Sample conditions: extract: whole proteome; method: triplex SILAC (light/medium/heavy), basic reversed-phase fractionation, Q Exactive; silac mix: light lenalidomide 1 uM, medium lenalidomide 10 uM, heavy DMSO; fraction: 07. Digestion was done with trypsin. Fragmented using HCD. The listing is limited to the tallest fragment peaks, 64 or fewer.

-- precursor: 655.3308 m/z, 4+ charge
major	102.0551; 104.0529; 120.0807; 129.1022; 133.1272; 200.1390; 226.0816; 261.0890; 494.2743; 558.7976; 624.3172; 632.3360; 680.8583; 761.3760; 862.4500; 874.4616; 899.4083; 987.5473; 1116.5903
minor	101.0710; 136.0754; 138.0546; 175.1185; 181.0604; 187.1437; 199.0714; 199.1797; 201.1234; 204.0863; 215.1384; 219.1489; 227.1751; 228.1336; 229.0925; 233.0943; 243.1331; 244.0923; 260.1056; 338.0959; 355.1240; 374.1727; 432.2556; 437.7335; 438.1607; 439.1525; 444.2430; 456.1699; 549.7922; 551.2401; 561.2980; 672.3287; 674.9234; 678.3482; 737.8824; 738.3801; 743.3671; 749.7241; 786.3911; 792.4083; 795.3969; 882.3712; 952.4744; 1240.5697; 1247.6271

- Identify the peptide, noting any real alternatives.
  ENETLKSDLNNLMELLEAEKER
Estimated confidence: confident, 99%

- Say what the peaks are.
  102.0551	a1+
104.0529	immonium M
175.1185	y1+
187.1437	internal TL-CO
199.1797	internal LL-CO
200.1390	internal LN-CO
215.1384	internal TL
226.0816	b2-H2O+
227.1751	internal LL
228.1336	internal LN
229.0925	internal NN
233.0943	internal ME-CO
243.1331	internal EL
244.0923	b2+
261.0890	internal ME
355.1240	b3-H2O+
374.1727	internal LME
432.2556	y3+
437.7335	y7++
444.2430	internal LKSD
456.1699	b4-H2O+
494.2743	y8++
549.7922	y9-H2O++
558.7976	y9++
561.2980	y4+
624.3172	y10++
632.3360	y5+
680.8583	y11++
737.8824	y12++
738.3801	y12++ iso1
743.3671	y6-H2O+
761.3760	y6+
786.3911	y13-NH3++
792.4083	y20+++
874.4616	y7+
899.4083	b8-H2O+
952.4744	y16++
987.5473	y8+
1116.5903	y9+
1240.5697	b11-H2O+
1247.6271	y10+

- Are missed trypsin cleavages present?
  2, after K6 and K20.

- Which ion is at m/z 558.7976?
  m/z 558.7976 is identified as y9++, representing the last 9 residues (ELLEAEKER), charge 2+.